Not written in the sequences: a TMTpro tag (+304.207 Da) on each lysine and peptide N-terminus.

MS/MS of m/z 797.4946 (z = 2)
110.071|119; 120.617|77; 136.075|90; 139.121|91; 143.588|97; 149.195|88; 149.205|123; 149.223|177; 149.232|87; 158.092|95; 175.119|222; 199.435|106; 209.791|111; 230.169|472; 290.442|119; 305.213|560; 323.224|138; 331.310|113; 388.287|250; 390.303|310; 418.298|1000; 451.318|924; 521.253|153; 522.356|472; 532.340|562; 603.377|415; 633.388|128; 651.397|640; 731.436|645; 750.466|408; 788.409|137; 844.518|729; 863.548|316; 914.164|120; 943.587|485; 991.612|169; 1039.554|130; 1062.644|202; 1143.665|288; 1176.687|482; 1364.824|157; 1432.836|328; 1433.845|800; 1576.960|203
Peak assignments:
m/z 418.298: b1
m/z 451.318: y1
m/z 844.518: b5
m/z 731.436: b4
m/z 651.397: y3
m/z 532.340: b2
m/z 305.213: tag ion
m/z 943.587: b6
m/z 1176.687: y8
m/z 522.356: y2
m/z 603.377: b3
m/z 750.466: y4
m/z 863.548: y5
m/z 390.303: a1
m/z 1143.665: b8
m/z 1062.644: y7
m/z 991.612: y6
m/z 633.388: y3-H2O
Top hit: INAQLVEAK (near certain)
Chemical formula: C59[13C]14H126N14[15N]4O20
Calculated mass: 1592.9747 Da
Precursor error: -0.0 ppm
Share of listed intensity explained: 65%
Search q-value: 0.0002
Precursor neutral mass: 1592.975 Da
Residues whose order the peaks leave open: none

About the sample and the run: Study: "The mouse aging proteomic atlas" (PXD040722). Biological source: Mus musculus. Sample conditions: strain: C57BL/6J; genotype: wild type; mixed in run: ages 6, 15, 24 and 30 months. Proteolytic enzyme: trypsin. What were the spectra measured on? Orbitrap Fusion Lumos.